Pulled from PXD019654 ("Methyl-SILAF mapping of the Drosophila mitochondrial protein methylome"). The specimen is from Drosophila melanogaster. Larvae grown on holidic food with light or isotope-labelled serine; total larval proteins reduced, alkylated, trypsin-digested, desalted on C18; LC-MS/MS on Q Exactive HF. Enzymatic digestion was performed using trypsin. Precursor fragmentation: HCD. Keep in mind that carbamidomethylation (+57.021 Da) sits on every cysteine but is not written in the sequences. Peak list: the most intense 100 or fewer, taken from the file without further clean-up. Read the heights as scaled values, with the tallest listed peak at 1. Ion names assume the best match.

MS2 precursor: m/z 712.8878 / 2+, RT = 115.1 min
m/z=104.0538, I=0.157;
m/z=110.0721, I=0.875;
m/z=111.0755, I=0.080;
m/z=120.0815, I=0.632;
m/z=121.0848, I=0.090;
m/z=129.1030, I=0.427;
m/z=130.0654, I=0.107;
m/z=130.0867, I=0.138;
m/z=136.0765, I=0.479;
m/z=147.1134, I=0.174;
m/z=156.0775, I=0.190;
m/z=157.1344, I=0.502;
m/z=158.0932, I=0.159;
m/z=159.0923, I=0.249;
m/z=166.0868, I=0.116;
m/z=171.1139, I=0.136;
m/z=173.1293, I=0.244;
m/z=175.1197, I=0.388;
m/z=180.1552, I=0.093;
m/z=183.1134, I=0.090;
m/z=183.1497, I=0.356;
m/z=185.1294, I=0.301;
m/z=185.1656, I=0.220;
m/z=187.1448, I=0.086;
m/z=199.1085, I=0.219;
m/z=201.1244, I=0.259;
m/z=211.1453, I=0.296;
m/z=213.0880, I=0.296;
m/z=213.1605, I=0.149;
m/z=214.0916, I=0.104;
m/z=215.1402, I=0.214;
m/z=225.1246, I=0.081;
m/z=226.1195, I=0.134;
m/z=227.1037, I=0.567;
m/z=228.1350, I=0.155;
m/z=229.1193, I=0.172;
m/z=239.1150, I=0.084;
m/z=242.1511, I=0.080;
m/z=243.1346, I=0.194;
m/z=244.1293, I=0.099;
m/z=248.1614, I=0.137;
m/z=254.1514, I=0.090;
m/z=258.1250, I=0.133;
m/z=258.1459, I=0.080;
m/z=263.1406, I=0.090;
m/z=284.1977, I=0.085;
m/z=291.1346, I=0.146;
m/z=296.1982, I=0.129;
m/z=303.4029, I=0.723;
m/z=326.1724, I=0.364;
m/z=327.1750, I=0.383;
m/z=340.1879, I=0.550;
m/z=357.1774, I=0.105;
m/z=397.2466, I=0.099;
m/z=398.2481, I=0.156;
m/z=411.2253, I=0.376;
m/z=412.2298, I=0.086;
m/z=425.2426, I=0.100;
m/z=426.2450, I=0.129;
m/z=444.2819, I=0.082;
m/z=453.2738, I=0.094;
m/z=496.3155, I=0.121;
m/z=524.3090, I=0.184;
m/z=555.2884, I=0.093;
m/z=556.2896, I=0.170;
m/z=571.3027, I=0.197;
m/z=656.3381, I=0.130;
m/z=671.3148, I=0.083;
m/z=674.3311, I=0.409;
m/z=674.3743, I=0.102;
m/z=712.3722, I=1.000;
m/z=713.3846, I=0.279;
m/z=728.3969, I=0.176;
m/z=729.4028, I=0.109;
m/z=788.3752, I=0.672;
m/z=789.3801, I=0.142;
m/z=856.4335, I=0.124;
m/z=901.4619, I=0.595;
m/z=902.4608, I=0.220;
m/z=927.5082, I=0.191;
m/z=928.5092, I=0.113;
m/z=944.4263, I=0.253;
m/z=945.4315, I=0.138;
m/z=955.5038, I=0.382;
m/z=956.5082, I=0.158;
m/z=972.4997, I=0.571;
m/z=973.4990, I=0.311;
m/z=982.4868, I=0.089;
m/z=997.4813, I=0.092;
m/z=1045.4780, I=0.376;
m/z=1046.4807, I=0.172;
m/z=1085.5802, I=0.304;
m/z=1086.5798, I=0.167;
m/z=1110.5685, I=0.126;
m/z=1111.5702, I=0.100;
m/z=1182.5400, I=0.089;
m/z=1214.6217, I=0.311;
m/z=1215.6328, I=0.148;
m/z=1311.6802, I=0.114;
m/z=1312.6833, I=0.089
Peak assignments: 175.12 [y(1)]; 674.33 [y(5)]; 788.38 [y(6)]; 901.46 [y(7)]; 972.50 [y(8)]; 1085.58 [y(9)]; 1214.62 [y(10)]; 1311.68 [y(11)]; 656.34 [y(11)^2]; 211.15 [b(2)]; 340.19 [b(3)]; 453.27 [b(4)]; 524.31 [b(5)]; 158.09 [y(1)-NH3]; 183.15 [a(2)]; 496.32 [a(5)]; 411.23 [int PELA]; 412.23 [int PELA 13C]; 789.38 [y(6) 13C]; 902.46 [y(7) 13C]; 973.50 [y(8) 13C]; 1086.58 [y(9) 13C]; 1215.63 [y(10) 13C]; 1312.68 [y(11) 13C]
Candidate: IPELAINPLCER
Chance of being right: 99%
Elemental formula: C62H105N17O19S
Theoretical neutral mass: 1423.7493 Da
Matched intensity: 30%
Bonds covered: 8 of 11
From protein: LD19356p (elm, Q7K107)
Residues: 98-109
Observed mass: 1423.761 Da
Order not fixed by the main ion series: P8-E11